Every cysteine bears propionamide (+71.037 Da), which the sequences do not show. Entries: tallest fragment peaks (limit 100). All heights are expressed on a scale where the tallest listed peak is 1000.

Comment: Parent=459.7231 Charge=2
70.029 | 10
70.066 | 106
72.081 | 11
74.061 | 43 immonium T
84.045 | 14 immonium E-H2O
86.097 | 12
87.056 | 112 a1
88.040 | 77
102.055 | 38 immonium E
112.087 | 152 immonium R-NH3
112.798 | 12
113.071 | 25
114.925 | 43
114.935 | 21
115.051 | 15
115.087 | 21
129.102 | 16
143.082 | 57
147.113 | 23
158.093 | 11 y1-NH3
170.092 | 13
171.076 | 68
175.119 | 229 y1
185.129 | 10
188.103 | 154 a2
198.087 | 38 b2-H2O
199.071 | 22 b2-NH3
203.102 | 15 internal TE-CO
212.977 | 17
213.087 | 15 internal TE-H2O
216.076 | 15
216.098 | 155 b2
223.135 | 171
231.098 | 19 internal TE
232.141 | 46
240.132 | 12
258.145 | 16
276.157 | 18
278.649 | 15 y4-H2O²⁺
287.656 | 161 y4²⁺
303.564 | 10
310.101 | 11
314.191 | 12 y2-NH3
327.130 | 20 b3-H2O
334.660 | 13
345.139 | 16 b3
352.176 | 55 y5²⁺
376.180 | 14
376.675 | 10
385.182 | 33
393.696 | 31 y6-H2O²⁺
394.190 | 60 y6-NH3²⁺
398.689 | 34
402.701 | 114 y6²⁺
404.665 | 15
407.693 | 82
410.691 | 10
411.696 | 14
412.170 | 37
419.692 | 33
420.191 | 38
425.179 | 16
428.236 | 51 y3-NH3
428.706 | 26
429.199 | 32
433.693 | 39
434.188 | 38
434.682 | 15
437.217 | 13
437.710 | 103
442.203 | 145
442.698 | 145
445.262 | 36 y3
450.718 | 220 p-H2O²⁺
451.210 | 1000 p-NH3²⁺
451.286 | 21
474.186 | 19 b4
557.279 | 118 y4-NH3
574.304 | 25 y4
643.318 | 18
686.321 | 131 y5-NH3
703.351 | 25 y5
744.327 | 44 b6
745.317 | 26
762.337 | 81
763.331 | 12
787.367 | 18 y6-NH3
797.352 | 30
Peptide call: NTEENRR
Conf.: 95%
Not ruled out: none close
PTMs: none
Calculated monoisotopic mass: 917.4315 Da
Intensity explained: 62%
Bonds covered: 5 of 6
Observed mass: 917.432 Da
Termini: one end was not made by the enzyme
Stretches of unproven order: N5-R6

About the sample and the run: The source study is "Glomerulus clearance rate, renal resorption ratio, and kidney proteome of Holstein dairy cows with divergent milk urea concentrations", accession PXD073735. Sampled organism(s): Bos taurus. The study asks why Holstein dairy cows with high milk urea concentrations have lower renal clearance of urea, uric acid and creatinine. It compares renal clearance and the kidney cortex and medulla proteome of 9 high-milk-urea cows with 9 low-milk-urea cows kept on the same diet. Recorded for this sample: strain: German Holstein; material: kidney cortex and medulla; medium: total mixed ration, 15% crude protein. The peptides come from proteins digested with trypsin. The mass spectrometer used for acquisition was Q Exactive HF.